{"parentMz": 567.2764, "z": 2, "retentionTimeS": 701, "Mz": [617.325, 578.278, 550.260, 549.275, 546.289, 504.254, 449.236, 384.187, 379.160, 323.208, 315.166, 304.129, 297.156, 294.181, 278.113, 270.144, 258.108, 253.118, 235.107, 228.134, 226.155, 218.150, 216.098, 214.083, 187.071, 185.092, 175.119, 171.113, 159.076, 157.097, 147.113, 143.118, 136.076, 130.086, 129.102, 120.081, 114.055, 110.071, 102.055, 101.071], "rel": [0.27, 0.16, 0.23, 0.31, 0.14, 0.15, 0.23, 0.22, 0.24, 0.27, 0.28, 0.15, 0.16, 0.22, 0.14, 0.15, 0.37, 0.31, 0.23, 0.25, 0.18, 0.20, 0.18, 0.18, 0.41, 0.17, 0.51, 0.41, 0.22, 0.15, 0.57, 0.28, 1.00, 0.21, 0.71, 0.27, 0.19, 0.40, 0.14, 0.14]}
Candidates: {"[+42.0106]-ANTNLESTNK": "90%"}
Modified residues: acetylation on the N-terminus
Matched intensity: 20%
From protein: Probable calcium-binding protein CML26 (CML26, Q9C9U8)
Residues: 2-11
Precursor neutral mass: 1132.538 Da
Marked peaks: 102.055 = Imm-E; 114.055 = b1; 129.102 = y1-H2O; 130.086 = y1-NH3; 147.113 = y1; 449.236 = y4; 578.278 = y5

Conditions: The sample is from Arabidopsis thaliana. The study looks for proteins that interact with QQS in Arabidopsis anthers at flower stages 12-15. Anthers from plants overexpressing tagged QQS (35S:QQS-Flag or 35S:QQS-GFP) and from wild type were immunoprecipitated with anti-FLAG or anti-GFP and analysed by MS. Wild type serves as the background control for each tag. The sample: material: anthers; time: flower stage 12-15; genotype: QQS overexpression (35S:QQS-Flag); extract: anti-FLAG immunoprecipitation. Protease for the digest: trypsin. The measurements used LTQ as the mass spectrometer and HCD for fragmentation.